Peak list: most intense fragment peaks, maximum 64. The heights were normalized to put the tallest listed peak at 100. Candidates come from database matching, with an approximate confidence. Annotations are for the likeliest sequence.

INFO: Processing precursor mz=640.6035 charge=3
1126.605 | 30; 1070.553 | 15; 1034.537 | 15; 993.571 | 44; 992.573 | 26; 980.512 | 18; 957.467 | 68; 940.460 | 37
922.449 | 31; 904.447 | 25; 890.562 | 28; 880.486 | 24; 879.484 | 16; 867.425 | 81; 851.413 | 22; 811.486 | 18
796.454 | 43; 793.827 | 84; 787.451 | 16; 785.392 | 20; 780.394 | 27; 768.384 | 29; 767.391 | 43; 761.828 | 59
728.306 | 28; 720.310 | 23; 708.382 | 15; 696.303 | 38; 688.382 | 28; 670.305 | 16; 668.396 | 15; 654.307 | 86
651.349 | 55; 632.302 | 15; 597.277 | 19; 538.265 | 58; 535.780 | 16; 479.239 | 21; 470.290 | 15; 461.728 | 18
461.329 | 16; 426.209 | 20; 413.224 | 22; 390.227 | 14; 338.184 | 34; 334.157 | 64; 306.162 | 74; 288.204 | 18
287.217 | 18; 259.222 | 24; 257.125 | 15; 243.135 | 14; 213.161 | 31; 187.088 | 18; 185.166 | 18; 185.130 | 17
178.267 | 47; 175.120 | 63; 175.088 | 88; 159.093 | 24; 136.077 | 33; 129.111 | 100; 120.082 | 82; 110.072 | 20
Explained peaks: 175.120 y1+; 338.184 y2+; 654.307 y5+; 767.391 y6+; 904.447 y7+; 728.306 y12++; 793.827 y13++; 334.157 b2+; 696.303 y12-CH4SO++; 761.828 y13-CH4SO++; 306.162 a2+; 110.072 Imm-H; 120.082 Imm-F; 136.077 Imm-Y; 159.093 Imm-W
Peptide: FWMM[Oxidation]DDSSHIGMQYR [65%] / FWM[Oxidation]MDDSSHIGMQYR [35%]
The site of the modification is ambiguous.
Protein match: Protein FixC (RHE_PD00226, Q8KLB7)

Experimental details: Taxon: Rhizobium etli CFN 42. Cells lysed in urea/CHAPS, reduced, alkylated with IAA, ethanol-precipitated, lysines chemically acetylated, trypsin-digested, SDC removed; nano-LC-MS/MS on Orbitrap, MaxQuant label-free identification. Sample conditions: strain: CFN42; material: bacteroids from root nodules; setting: symbiosis with Phaseolus vulgaris; time: 18 days post-inoculation. Proteins were digested with trypsin. Recorded with HCD fragmentation (instrument: LTQ).